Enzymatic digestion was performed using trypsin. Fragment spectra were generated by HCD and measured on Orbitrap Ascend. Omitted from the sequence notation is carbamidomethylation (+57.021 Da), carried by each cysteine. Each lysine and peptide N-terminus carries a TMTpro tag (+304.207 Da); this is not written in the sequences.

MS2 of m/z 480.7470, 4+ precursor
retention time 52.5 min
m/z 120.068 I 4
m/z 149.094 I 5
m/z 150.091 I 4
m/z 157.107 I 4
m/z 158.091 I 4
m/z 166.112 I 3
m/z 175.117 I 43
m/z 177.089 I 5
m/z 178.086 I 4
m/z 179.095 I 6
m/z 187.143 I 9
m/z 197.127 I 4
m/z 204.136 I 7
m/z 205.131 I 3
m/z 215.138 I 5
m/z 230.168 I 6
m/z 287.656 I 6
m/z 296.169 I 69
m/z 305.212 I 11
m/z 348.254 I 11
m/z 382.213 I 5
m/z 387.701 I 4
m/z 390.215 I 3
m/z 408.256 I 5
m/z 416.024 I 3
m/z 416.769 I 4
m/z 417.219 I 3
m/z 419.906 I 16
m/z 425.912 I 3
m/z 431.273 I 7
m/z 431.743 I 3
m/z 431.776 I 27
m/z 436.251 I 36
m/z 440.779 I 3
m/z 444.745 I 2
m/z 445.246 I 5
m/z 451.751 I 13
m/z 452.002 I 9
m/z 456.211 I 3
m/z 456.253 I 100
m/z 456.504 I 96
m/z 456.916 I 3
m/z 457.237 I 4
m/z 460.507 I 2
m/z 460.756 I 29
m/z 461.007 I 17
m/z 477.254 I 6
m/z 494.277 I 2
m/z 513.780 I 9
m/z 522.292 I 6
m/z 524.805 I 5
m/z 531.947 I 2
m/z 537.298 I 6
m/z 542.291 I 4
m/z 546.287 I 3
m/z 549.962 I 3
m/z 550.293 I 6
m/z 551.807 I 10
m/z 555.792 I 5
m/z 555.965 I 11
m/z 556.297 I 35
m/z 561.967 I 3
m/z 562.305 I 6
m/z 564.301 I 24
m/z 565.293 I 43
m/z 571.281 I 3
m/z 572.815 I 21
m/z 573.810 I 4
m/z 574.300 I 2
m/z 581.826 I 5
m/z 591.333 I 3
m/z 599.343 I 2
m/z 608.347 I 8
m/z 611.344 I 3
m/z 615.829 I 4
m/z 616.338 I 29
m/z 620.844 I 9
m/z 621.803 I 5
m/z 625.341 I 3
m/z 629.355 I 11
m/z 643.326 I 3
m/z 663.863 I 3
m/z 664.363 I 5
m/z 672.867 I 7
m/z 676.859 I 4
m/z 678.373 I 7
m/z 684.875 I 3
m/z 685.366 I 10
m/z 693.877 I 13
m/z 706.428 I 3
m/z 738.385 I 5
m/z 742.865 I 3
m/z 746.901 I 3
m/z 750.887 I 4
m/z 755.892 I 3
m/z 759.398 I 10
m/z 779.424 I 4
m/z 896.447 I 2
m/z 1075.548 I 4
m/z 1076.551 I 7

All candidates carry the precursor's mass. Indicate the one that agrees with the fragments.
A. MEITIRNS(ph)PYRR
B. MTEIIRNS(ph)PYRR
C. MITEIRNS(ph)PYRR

The answer is A.

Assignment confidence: 99%
Explained peaks: 157.11 is y1-H2O; 158.09 is y1-NH3; 166.11 is y2++; 175.12 is y1; 187.14 is internal-IT-CO; 197.13 is internal-IT-H2O; 215.14 is internal-IT; 287.66 is y4-NH3++; 296.17 is y4++; 305.21 is intact tag; 387.70 is y6-H3PO4++; 408.26 is a1; 417.22 is internal-PYR; 436.25 is b1; 456.25 is prec-H3PO4++++; 456.50 is prec-H3PO4++++ iso1; 477.25 is y3-NH3; 494.28 is y3; 522.29 is y8-H3PO4++; 524.81 is b6++; 537.30 is a2; 565.29 is b2; 571.28 is y8++; 572.82 is y9-H3PO4++; 574.30 is y4-NH3; 581.83 is b7++; 591.33 is y4; 616.34 is b8-H3PO4++; 621.80 is y9++; 629.36 is y10-H3PO4++; 678.37 is b3; 693.88 is y11-H3PO4++; 742.87 is y11++; 779.42 is b4